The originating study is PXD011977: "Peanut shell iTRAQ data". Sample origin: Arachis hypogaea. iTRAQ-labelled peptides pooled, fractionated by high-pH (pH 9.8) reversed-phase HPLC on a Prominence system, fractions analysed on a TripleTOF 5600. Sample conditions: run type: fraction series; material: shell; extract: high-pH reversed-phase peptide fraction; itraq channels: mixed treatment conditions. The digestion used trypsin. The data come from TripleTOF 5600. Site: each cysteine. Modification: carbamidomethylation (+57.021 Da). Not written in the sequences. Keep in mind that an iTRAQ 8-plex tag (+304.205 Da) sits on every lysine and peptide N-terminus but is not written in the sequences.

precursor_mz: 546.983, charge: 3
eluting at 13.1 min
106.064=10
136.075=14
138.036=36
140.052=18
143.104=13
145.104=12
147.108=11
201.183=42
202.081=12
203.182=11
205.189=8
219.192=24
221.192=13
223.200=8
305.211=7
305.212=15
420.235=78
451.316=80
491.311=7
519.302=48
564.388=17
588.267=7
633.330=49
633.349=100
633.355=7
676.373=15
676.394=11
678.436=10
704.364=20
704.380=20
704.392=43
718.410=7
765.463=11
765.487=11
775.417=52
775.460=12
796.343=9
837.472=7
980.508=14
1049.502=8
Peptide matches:
#1 DVNAAVSNIK (high)
Modified residues: only the fixed ones
Monoisotopic mass: 1637.9562 Da
Matched intensity: 53%
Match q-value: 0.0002
Observed mass: 1637.927 Da
Order not shown by the fragments: none
Ions assigned: 451.316: y1, 564.388: y2, 678.436: y3, 765.487: y4, 420.235: b1, 519.302: b2, 633.349: b3, 704.392: b4, 775.417: b5, 491.311: a2, 676.394: a4, 202.081: internal SN, 305.211: whole tag